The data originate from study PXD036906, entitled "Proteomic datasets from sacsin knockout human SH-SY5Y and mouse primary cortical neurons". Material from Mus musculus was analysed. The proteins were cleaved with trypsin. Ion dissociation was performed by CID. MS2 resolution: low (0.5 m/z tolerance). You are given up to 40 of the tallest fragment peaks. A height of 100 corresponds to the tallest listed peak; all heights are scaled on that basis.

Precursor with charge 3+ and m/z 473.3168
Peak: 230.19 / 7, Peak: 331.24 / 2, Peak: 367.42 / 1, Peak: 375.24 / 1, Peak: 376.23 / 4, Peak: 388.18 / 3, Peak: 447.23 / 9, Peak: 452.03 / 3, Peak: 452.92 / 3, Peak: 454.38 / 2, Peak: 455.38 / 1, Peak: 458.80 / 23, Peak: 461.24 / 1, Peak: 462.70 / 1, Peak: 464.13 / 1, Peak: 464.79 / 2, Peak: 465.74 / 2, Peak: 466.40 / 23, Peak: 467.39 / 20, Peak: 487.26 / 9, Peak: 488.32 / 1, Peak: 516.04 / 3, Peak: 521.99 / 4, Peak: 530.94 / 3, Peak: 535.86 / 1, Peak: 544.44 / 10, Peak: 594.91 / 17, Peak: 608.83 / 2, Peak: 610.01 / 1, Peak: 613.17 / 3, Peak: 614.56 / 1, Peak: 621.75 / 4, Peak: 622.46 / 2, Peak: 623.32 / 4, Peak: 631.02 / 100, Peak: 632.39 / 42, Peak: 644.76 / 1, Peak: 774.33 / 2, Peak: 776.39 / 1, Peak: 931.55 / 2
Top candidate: (+229.16)-TGVPTK(+229.16)K(+229.16) (0.99)
Modifications: a TMT 6/10/11-plex tag on the N-terminus, a TMT 6/10/11-plex tag on K6 and a TMT 6/10/11-plex tag on K7 | Theoretical neutral mass: 1416.9273 Da | Precursor error: +0.9 ppm | Explained intensity: 19% | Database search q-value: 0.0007 | Order not fixed by the main ion series: P4-K6
Identified fragments:
331.24 → b1+
376.23 → y1+
388.18 → b2+
466.40 → y4++
487.26 → b3+
488.32 → b3+ isotope
516.04 → y5++
521.99 → b6++
544.44 → y6++
931.55 → y4+